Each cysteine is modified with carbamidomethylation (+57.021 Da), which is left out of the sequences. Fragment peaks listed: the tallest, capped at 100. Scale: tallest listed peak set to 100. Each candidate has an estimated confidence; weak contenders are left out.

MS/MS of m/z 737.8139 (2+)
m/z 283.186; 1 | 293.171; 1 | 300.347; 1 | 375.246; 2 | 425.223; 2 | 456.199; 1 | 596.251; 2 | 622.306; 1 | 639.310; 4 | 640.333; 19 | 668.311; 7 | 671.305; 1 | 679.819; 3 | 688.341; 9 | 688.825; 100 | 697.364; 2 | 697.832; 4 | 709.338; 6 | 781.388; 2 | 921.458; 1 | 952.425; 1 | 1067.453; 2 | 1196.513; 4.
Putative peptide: FR[Label:13C(6)]DQDLAS[Phospho]CDR[Label:13C(6)]
Probability: 99%
Modifications: a heavy SILAC label on R2, phosphorylation on S8 and a heavy SILAC label on R11
Molecular formula: C43[13C]12H88N19O24PS
Calculated mass: 1473.6111 Da
Mass error: +1.5 ppm
Intensity explained: 73%
Taxon: Homo sapiens
Neutral mass: 1473.613 Da
Matched peaks:
ion	m/z
y(3)	456.199
b(3)	425.223
b(5)	668.311
b(6)	781.388
y(5)-H3PO4	596.251
y(6)-H3PO4	709.338
y(8)-H3PO4	952.425
y(9)-H3PO4	1067.453
b(2)-NH3	293.171
b(8)-H3PO4	921.458
b(10)-H3PO4	1196.513
p-H3PO4 2+	688.825

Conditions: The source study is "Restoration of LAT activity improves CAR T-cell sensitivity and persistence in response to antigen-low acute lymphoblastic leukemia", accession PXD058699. Sample from Homo sapiens. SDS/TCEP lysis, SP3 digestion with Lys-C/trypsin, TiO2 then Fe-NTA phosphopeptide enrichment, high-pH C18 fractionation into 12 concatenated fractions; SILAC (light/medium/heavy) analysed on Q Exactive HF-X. Sample details: strain: Jurkat (CD22BBz CAR clone) co-incubated with NALM6; material: cells; time: 15 min co-incubation; extract: phosphopeptides (TiO2 and Fe-NTA enrichment); fraction: high pH fraction 6. The proteins were cleaved with trypsin. Fragmentation was carried out by HCD, with Q Exactive HF-X as the instrument.